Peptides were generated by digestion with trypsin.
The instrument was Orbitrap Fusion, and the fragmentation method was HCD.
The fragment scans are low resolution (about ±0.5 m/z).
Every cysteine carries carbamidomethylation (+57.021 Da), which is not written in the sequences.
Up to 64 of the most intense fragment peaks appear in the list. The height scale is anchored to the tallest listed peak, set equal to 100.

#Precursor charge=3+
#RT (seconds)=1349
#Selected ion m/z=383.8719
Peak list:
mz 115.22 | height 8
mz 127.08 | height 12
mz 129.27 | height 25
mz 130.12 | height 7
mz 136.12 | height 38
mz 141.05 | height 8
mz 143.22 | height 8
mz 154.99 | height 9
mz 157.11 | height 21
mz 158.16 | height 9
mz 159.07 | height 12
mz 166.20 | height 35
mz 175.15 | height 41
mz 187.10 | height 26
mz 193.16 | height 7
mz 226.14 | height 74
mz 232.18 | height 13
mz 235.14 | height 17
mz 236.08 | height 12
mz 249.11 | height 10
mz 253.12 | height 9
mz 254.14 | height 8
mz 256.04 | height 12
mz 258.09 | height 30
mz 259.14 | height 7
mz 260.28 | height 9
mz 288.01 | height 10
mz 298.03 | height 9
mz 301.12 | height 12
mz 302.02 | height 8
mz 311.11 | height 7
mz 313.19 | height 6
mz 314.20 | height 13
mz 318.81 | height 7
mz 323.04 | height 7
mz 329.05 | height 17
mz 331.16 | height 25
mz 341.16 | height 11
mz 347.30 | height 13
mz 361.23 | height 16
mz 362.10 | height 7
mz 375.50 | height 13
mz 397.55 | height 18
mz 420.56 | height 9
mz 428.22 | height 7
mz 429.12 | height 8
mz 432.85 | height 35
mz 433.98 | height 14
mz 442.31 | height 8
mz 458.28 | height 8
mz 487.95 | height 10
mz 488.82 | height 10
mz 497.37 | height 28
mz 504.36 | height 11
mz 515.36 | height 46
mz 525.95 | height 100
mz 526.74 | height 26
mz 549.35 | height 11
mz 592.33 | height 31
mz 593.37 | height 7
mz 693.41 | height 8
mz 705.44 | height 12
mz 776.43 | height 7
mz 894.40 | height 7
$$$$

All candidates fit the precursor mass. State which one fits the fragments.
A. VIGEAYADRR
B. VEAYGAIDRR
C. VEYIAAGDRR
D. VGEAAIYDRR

It is D, VGEAAIYDRR.

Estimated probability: 99%
Peak labels: y1 175.15, y2 331.16, y2(2+) 166.20, y6(2+) 397.55, y7(2+) 432.85, y8(2+) 497.37, y9(2+) 525.95, b2 157.11, y2-H2O 313.19, y2-NH3 314.20, y4-NH3 592.33, y6-NH3 776.43, a3 258.09, immonium Y 136.12, y4-NH3 13C 593.37